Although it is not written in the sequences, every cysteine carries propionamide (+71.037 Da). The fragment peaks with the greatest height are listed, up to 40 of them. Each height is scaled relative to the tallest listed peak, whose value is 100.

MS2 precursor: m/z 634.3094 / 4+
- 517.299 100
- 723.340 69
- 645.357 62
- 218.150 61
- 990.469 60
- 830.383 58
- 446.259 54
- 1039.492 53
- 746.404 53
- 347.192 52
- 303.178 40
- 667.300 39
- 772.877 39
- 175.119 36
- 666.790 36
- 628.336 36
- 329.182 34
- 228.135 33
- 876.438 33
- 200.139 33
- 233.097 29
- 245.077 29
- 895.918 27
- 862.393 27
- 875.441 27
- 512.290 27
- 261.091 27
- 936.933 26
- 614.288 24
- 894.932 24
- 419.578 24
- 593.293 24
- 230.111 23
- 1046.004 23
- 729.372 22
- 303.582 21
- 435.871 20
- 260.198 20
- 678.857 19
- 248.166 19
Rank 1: MEKEESKPQACLVDETQAVEAK
Reliability: near certain
PTMs: only the fixed ones | Precursor mass error: +1.8 ppm | Backbone bonds with an ion: 12 of 21 | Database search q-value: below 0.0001 | Neutral mass: 2533.208 Da | Residues the ladder does not order: M1-E2, K3-K7, P8-C11, A21-K22
Assignments:
y2-H2O: 200.139
y2: 218.150
TQ internal: 230.111
a2: 233.097
DE internal: 245.077
b2: 261.091
y3-H2O: 329.182
y3: 347.192
y4: 446.259
y5: 517.299
y11-NH3++: 593.293
y6-NH3: 628.336
y6: 645.357
b11++: 666.790
b12++: 723.340
y7-NH3: 729.372
y7: 746.404
b13++: 772.877
b14++: 830.383
b7: 862.393
y8: 875.441
b16-NH3++: 936.933
y9: 990.469

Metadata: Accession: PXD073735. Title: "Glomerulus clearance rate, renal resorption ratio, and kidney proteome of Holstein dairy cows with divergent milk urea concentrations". Biological source: Bos taurus. Experimental condition: strain: German Holstein; material: kidney cortex and medulla; medium: total mixed ration, 15% crude protein. Enzymatic digestion was performed using trypsin. Data were collected on Q Exactive HF.